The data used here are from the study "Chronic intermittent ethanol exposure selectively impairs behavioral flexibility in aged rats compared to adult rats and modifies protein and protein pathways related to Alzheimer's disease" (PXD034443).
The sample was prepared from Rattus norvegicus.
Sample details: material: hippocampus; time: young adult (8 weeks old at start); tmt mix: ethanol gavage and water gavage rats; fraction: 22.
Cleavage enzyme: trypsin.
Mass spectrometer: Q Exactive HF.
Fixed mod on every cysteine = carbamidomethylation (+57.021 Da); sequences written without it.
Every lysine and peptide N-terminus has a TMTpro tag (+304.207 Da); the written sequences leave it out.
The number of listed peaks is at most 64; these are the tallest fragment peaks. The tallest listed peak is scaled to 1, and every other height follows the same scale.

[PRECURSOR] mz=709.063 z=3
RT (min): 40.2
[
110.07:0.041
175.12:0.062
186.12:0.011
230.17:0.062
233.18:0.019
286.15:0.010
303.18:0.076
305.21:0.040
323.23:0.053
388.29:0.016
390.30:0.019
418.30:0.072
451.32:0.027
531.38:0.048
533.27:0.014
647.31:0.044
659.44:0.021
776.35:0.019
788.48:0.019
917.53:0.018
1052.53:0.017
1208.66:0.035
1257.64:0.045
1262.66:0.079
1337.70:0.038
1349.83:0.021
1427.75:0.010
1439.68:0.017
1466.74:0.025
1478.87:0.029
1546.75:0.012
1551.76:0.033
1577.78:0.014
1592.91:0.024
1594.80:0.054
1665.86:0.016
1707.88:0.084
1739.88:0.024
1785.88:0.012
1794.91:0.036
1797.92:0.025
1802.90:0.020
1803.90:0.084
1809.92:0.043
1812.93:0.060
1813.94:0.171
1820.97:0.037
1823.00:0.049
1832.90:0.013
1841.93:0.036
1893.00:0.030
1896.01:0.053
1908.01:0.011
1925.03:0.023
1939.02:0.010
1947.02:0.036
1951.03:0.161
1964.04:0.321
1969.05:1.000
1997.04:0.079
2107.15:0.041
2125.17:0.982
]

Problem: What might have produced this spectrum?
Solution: {"LIQEEKENTEQR": 0.99}

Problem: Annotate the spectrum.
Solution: 2125.17 [prec]; 1707.88 [y11]; 303.18 [y2]; 418.30 [b1]; 175.12 [y1]; 1594.80 [y10]; 1823.00 [b10]; 531.38 [b2]; 647.31 [y5]; 305.21 [cleaved tag]; 1337.70 [y8]; 1208.66 [y7]; 1478.87 [b7]; 1466.74 [y9]; 1592.91 [b8]; 1349.83 [b6]; 659.44 [b3]; 776.35 [y6]; 390.30 [a1]; 788.48 [b4]; 917.53 [b5]; 533.27 [y4]; 1577.78 [y10-NH3]; 286.15 [y2-NH3]